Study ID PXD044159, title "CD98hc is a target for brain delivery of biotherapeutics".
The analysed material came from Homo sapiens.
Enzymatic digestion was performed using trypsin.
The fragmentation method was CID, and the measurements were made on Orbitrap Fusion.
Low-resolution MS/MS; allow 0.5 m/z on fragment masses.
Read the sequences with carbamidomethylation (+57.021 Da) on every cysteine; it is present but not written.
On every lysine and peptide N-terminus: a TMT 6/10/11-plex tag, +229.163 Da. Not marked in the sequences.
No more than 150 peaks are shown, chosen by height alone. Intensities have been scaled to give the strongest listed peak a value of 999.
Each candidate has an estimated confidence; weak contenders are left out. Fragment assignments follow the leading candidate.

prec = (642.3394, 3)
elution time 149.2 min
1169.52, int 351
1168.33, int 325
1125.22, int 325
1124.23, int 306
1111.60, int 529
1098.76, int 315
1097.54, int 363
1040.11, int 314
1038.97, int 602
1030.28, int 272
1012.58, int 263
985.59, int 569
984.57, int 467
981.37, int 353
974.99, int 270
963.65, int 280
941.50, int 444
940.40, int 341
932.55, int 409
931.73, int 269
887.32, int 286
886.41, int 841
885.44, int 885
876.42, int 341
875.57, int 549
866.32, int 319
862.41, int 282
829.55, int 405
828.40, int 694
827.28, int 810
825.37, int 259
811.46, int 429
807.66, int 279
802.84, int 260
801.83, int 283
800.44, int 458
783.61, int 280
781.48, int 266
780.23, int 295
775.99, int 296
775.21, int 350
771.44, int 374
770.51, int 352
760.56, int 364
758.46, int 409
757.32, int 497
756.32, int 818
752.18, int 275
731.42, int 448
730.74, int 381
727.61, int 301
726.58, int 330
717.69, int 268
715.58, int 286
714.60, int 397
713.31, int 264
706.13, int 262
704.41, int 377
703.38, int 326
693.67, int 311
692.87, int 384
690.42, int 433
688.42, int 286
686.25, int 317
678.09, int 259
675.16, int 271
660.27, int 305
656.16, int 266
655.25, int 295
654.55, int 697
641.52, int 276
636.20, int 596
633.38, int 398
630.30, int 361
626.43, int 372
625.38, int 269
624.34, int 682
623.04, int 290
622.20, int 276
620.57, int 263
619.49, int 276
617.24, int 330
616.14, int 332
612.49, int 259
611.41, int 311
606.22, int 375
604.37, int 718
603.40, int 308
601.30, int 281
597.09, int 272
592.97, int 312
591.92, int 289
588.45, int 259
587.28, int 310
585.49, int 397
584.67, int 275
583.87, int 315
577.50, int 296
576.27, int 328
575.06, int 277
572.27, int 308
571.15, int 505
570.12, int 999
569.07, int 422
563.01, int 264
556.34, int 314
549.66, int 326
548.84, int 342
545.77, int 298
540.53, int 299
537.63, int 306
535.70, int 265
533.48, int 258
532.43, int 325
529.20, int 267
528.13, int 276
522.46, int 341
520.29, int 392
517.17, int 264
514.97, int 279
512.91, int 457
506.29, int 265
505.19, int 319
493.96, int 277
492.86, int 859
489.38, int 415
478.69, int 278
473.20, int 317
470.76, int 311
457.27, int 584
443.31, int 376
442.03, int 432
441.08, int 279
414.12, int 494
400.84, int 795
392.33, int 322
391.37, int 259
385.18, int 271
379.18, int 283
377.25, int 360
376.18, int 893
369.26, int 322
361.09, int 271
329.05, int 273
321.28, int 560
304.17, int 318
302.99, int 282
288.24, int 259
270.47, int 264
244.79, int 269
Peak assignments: 304.17 y2 | 441.08 y3 | 457.27 b2 | 470.76 y7^2+ | 492.86 b7^2+ | 520.29 y8^2+ | 570.12 y4 | 571.15 y4 13C | 636.20 precursor-H2O^3+ | 678.09 b10^2+ or y11^2+ | 756.32 y5 | 757.32 y5 13C | 770.51 b5 | 827.28 y6 | 875.57 b13^2+ | 885.44 b6 | 940.40 y7 | 984.57 b7 | 1097.54 b8
ID: INLAEDVLAWEHER isolated at M+1 [tentative]; or IN[+0.9840]LAEDVLAWEHER [doubtful]